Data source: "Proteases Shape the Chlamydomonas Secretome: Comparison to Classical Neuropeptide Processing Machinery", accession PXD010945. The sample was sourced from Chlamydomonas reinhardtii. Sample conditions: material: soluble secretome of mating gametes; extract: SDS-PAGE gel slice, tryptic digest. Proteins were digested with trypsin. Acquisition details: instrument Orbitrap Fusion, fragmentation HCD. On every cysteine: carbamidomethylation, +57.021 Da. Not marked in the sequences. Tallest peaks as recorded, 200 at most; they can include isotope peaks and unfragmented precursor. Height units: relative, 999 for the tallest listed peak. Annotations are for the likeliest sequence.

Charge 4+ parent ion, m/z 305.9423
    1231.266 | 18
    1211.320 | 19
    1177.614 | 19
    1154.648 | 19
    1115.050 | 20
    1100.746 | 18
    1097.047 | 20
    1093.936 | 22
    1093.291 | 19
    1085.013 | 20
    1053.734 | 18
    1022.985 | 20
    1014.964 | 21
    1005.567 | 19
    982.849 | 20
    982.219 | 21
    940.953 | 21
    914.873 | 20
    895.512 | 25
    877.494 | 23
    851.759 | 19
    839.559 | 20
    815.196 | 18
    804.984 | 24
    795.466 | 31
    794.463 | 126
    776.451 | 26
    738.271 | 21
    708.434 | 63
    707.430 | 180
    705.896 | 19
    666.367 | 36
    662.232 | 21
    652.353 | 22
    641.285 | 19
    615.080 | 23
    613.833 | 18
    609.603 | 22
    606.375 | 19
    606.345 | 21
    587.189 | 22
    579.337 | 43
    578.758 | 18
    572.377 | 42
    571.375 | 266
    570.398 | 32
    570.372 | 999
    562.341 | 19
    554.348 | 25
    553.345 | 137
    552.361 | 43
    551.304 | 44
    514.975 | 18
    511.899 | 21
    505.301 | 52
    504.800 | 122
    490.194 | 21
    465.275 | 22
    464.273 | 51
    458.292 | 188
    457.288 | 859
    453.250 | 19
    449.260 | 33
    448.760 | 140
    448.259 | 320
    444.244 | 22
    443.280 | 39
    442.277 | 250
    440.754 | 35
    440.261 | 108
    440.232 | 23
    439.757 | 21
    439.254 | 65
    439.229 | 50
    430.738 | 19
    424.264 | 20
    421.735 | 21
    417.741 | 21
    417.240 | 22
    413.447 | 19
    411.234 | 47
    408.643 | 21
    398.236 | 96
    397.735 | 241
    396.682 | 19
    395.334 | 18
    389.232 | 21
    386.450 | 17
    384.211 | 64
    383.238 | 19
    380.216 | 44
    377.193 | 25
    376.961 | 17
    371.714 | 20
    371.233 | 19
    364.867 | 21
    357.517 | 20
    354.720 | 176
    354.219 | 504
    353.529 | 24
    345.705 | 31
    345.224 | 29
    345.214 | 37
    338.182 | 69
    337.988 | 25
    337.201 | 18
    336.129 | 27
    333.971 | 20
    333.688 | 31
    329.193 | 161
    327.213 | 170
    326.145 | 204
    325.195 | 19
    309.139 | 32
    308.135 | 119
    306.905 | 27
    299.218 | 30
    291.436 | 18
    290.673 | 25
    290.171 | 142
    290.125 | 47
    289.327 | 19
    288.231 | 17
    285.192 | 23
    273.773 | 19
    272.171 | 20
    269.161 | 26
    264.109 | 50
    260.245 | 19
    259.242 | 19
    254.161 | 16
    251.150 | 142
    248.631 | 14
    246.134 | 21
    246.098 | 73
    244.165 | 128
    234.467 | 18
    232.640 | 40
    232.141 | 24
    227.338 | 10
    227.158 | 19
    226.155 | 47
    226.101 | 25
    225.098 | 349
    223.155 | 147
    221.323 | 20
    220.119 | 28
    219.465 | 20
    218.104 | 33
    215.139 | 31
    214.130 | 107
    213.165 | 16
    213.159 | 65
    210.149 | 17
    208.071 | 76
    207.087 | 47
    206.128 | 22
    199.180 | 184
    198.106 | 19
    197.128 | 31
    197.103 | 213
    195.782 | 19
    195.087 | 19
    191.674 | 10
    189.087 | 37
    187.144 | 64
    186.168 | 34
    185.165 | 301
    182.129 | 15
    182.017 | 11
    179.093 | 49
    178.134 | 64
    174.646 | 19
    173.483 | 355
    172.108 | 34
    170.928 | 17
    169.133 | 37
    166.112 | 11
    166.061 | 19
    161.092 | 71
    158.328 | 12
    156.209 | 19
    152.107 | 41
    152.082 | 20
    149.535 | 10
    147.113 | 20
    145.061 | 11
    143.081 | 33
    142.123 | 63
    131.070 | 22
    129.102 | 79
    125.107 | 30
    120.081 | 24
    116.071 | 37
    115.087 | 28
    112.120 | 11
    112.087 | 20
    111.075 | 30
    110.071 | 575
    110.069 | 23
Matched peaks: y1 = 147.11 | y2 = 244.17 | y4 = 457.29 | y5 = 570.37 | y6 = 707.43 | y6^2 = 354.22 | y7 = 794.46 | y7^2 = 397.74 | y8 = 895.51 | y8^2 = 448.26 | y9^2 = 504.80 | b2 = 213.16 | y1-H2O = 129.10 | y2-H2O = 226.16 | y3-NH3 = 383.24 | y4-NH3 = 440.26 | y5-NH3 = 553.35 | y6-NH3^2 = 345.71 | y7-H2O = 776.45 | y8-H2O = 877.49 | y8-H2O^2 = 439.25 | a2 = 185.17 | int. TS-CO = 161.09 | int. LT-CO = 187.14 | int. TS = 189.09 | int. SH-CO = 197.10 | int. LT-H2O = 197.13 | int. SH-H2O = 207.09 | int. GR = 214.13 | int. LT = 215.14 | int. HL-CO = 223.16 | int. SH = 225.10 | int. HL = 251.15 | int. RP = 254.16 | int. TSH-H2O = 308.14 | int. TSH = 326.15 | int. LGR = 327.21 | int. SHL = 338.18 | int. LGRP = 424.26 | int. LTSH = 439.23 | int. HLGR = 464.27 | imm. H = 110.07 | imm. R-NH3 = 112.09 | imm. H+i = 111.08 | a2+i = 186.17 | int. SH-CO+i = 198.11 | int. SH+i = 226.10 | int. TSH-H2O+i = 309.14 | y6^2+i = 354.72 | y7^2+i = 398.24 | y8-H2O^2+i = 439.76 | int. LTSH+i = 440.23 | y8^2+i = 448.76 | y8^2+2i = 449.26 | y4+i = 458.29 | int. HLGR+i = 465.28 | y9^2+i = 505.30 | y5-NH3+i = 554.35 | y5+i = 571.38 | y5+2i = 572.38 | y6+i = 708.43 | y7+i = 795.47
Sequence: VLLTSHLGRPK (confidence 99%)
Mass error: +0.0 ppm | Backbone bonds with an ion: 8 of 10 | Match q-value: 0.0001